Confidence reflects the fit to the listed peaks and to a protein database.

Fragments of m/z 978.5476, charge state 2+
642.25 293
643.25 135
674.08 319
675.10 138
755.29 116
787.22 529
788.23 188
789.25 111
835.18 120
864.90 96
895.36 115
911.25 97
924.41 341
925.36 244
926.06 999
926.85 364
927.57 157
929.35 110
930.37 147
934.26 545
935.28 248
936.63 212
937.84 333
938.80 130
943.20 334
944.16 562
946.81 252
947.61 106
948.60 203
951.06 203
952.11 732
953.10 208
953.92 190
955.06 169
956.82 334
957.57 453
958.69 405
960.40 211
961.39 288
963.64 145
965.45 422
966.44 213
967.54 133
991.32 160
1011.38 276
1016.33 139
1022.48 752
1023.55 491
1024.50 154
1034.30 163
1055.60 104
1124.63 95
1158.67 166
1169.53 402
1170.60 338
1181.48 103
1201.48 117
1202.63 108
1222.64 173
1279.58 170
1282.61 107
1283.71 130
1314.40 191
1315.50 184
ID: (cam)-VMQEEIFGPILPIVSVK
Certainty: unlikely, 35%
Other possibilities: another sequence or form (likely, 65%)
Annotation:
mz,ion
642.25,y(6)
755.29,y(7)
965.45,y(9)
1022.48,y(10)
1169.53,y(11)
1282.61,y(12)
674.08,b(5)
787.22,b(6)
934.26,b(7)
991.32,b(8)
1201.48,b(10)
643.25,y(6) M+1
675.10,b(5) M+1
788.23,b(6) M+1
935.28,b(7) M+1
966.44,y(9) M+1
1023.55,y(10) M+1
1170.60,y(11) M+1
1202.63,b(10) M+1

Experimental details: Sample details: material: liver. The protease used was trypsin. Fragmentation method: CID. Fragment tolerance: 0.5 m/z.